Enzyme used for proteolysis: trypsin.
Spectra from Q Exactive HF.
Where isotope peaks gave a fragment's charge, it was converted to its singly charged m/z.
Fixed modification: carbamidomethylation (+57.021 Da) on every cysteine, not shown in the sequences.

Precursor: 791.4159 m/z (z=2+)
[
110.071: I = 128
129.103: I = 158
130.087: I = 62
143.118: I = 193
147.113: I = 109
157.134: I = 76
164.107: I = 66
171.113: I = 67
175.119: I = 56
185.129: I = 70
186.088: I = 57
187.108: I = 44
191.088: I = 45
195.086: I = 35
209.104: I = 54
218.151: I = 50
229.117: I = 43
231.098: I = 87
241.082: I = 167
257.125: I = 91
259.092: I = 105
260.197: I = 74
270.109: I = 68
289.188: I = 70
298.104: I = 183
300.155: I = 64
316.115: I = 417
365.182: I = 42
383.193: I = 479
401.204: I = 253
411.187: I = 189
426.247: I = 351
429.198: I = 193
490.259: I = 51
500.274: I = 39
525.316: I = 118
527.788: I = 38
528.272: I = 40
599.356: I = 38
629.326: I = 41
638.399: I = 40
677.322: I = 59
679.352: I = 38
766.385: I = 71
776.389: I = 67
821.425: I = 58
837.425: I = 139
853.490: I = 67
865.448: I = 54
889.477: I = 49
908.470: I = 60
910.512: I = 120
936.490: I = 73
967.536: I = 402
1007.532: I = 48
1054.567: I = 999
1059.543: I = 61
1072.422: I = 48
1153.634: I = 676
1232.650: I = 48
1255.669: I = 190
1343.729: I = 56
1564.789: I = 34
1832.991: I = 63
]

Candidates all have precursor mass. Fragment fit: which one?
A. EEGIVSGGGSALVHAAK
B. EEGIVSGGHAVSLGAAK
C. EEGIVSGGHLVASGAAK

EEGIVSGGGSALVHAAK, option A.

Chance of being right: 99%
Peak labels:
y12	1054.567
y13	1153.634
b3	316.115
y11	967.536
y4	426.247
a4	401.204
b4	429.198
int(GI-CO)	143.118
b4-H2O	411.187
b3-H2O	298.104
b2-H2O	241.082
y1-H2O	129.103
Imm-H	110.071
y10	910.512
y5	525.316
y1	147.113
b2	259.092
a2	231.098
int(AL-CO)	157.134
int(AL)	185.129
y3	289.188
y9	853.490
int(GI)	171.113
int(EGI)	300.155
y1-NH3	130.087
int(HA)	209.104
y2	218.151
int(VS)	187.108
y6	638.399
b5	528.272
a5	500.274
y12^2	527.788